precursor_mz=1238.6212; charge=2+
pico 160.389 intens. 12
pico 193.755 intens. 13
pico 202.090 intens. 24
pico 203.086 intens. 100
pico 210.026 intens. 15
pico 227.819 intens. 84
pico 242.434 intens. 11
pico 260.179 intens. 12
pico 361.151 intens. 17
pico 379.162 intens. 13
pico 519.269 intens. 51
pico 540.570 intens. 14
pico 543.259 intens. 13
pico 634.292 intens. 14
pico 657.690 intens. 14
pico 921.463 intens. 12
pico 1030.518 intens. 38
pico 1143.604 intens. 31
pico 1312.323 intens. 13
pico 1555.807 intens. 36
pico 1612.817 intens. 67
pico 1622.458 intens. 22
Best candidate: SGSFVWSLGPSLDIPLWDWGTR (probable)
Mods: none | Calculated monoisotopic mass: 2475.2223 Da | Precursor error: +2.2 ppm | Intensity explained: 45% | Bonds covered: 7 of 21 | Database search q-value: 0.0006
Peaks accounted for: {"519.269": "y4", "634.292": "y5", "1030.518": "y8", "1143.604": "y9", "1555.807": "y13", "1612.817": "y14", "379.162": "b4", "921.463": "b9", "361.151": "b4-H2O"}

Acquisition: Protein cleavage by trypsin. Instrument for these spectra: Orbitrap Exploris 240.